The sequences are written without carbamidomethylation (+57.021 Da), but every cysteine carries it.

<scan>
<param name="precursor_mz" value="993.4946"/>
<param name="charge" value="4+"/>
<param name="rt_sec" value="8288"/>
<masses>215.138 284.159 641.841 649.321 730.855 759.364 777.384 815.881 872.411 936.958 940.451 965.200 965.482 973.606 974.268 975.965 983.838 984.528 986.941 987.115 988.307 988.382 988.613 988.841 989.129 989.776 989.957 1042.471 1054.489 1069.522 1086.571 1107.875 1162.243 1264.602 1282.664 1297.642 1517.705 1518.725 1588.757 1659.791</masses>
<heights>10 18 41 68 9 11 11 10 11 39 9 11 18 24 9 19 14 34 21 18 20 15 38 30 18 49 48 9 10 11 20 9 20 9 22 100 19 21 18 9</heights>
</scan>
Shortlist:
* LTSWYLNQAGGDLGHLASAAAAAAAAGYPGQQQNFHSVR with an M+1 precursor, probability 55%
Explained peaks: 1297.642 [y11], 649.321 [y11++], 936.958 [y18++], 1517.705 [y13], 284.159 [b3-H2O], 1588.757 [y14], 759.364 [y13++], 1069.522 [y33+++], 215.138 [b2], 1659.791 [y15], 730.855 [y12++]

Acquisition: Sample: Homo sapiens. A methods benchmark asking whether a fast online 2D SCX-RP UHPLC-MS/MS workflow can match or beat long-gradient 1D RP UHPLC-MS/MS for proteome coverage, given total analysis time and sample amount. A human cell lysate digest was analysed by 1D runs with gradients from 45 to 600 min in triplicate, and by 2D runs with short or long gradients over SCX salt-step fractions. The digest was prepared with trypsin. Fragmentation mode: HCD.